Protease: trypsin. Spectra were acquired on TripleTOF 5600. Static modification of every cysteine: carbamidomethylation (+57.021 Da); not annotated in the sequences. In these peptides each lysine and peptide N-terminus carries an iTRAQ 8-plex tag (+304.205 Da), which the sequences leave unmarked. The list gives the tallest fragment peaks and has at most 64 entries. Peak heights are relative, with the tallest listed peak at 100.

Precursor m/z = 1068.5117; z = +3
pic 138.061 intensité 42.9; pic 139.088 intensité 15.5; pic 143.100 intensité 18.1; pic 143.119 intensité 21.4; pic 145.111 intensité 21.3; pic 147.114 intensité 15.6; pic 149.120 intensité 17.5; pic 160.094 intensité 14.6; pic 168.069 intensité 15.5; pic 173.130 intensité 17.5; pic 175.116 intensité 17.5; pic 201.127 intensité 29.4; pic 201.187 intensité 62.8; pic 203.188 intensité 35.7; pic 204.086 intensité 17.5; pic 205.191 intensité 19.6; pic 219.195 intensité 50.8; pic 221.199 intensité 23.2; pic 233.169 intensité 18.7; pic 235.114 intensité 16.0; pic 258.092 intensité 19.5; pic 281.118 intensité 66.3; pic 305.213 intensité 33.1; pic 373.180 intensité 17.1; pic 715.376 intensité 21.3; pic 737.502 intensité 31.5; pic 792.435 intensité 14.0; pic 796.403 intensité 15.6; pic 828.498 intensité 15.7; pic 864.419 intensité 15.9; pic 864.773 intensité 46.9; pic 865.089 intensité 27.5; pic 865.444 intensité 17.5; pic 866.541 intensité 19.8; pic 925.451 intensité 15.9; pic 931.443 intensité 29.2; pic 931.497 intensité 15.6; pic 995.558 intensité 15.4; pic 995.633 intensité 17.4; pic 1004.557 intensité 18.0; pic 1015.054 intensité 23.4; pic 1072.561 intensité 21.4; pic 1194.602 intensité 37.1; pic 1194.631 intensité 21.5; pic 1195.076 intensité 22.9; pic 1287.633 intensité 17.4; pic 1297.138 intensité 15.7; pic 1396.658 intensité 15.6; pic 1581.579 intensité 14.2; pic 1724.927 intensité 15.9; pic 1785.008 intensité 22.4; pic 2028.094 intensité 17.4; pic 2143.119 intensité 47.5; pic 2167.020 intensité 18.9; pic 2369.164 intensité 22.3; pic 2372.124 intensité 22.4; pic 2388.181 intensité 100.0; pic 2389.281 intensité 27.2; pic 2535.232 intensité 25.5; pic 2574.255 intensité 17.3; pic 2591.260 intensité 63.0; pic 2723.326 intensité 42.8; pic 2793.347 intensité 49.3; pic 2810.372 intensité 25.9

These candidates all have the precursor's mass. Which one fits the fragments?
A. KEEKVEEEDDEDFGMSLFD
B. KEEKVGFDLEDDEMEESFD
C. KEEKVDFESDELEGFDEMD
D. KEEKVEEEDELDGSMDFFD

(A)

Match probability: 99%
Ions assigned:
y2: 281.118
b1: 737.502
b6++: 828.498
b2: 866.541
b9++: 1015.054
b10++: 1072.561
b12++: 1194.602
b14-H2O++: 1287.633
b16-H2O++: 1396.658
b7: 1785.008
b12: 2388.181
b13: 2535.232
b14-H2O: 2574.255
b15: 2723.326
b16-NH3: 2793.347
b16: 2810.372